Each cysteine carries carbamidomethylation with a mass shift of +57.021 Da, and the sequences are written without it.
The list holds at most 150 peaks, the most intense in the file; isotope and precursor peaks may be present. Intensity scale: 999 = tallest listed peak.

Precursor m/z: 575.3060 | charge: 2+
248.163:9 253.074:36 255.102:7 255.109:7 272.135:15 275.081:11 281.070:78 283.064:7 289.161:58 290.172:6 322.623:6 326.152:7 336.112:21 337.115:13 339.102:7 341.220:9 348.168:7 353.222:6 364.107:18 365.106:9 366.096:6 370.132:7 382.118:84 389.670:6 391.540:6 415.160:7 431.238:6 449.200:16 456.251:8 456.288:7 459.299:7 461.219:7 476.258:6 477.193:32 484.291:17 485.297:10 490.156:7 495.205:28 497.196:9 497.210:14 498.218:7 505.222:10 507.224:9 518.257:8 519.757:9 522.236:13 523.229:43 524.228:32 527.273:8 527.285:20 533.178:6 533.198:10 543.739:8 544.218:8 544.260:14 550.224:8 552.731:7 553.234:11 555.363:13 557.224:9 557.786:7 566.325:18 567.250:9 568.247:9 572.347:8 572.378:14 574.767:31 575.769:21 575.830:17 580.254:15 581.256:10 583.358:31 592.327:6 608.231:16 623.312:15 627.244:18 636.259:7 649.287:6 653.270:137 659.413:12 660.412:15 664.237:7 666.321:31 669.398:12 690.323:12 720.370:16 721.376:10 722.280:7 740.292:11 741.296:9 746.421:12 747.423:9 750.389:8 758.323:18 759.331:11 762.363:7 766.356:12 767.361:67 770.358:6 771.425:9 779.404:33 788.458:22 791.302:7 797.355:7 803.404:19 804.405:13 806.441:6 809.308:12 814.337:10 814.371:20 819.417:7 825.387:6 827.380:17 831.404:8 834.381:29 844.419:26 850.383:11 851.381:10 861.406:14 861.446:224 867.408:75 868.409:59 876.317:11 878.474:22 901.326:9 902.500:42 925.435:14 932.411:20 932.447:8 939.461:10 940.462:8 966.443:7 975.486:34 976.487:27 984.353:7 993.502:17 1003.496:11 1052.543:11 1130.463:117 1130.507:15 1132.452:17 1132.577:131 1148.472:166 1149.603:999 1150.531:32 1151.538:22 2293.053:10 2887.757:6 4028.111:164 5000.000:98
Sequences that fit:
1) RDVIVYDNR	very high
Modifications: none; Monoisotopic mass: 1148.5938 Da; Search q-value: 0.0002; Observed mass: 1148.597 Da; Order not shown by the fragments: none
Peaks accounted for: 289.161 = y2 | 567.250 = y4 | 666.321 = y5 | 779.404 = y6 | 878.474 = y7 | 993.502 = y8 | 272.135 = b2 | 484.291 = b4 | 583.358 = b5 | 746.421 = b6 | 861.446 = b7 | 975.486 = b8 | 550.224 = y4-NH3 | 649.287 = y5-NH3 | 255.109 = b2-NH3 | 566.325 = b5-NH3 | 844.419 = b7-NH3 | 555.363 = a5 | 1149.603 = parent | 485.297 = b4+i | 747.423 = b6+i | 976.487 = b8+i

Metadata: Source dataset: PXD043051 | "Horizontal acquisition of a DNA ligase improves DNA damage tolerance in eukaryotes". Taxon: Adineta vaga. Sample conditions: material: whole animal soluble protein extract. Proteins were digested with trypsin. Spectra from timsTOF Pro.